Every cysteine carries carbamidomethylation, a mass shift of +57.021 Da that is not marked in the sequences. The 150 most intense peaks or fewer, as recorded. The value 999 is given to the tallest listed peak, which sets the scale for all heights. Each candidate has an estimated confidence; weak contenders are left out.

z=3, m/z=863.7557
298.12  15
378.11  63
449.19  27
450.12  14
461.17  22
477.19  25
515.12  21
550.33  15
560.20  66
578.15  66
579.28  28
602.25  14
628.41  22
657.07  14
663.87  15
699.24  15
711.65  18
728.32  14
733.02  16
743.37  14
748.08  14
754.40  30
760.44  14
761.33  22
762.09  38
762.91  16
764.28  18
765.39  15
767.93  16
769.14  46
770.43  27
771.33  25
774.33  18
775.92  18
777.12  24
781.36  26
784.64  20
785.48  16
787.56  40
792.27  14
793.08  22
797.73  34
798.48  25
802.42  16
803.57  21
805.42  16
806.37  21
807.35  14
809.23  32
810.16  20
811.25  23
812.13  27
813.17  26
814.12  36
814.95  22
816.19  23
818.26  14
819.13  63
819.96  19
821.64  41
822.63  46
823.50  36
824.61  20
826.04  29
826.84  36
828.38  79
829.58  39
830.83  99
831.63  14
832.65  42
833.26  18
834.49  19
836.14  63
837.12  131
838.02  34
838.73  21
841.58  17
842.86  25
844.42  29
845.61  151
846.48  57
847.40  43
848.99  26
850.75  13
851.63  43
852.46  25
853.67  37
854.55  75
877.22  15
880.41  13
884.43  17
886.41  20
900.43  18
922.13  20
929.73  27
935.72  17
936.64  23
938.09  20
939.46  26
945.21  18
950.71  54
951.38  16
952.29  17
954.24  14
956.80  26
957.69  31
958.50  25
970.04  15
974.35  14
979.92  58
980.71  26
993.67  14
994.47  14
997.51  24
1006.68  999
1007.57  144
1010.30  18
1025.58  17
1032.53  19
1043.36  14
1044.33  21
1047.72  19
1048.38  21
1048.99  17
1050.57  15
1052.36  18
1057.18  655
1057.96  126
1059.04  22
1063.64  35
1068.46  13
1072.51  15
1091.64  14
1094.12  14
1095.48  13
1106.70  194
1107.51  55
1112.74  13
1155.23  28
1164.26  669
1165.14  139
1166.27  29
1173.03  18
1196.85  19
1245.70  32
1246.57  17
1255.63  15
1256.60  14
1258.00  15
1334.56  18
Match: VYDVTPFMDEHPGGDEVLLAVTGK - almost certain
Chemical formula: C116H177N27O38S | Share of listed intensity explained: 41% | Bonds covered: 5 of 23 | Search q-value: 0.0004 | Measured neutral mass: 2588.245 Da | Residues whose order the peaks leave open: V1-Y2, P6-H11, P12-K24
Peak identities:
ion	m/z
b3	378.11
b4	477.19
b5	578.15
b5 isotope	579.28
y13 2+	628.41
b15 2+ or y23 3+	830.83
y19 2+	1006.68
y20 2+	1057.18
y21 2+	1106.70
y22 2+	1164.26

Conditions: The proteins underwent trypsin digestion. Fragmentation mode: CID. Fragments were measured at unit resolution, so match them within 0.5 m/z.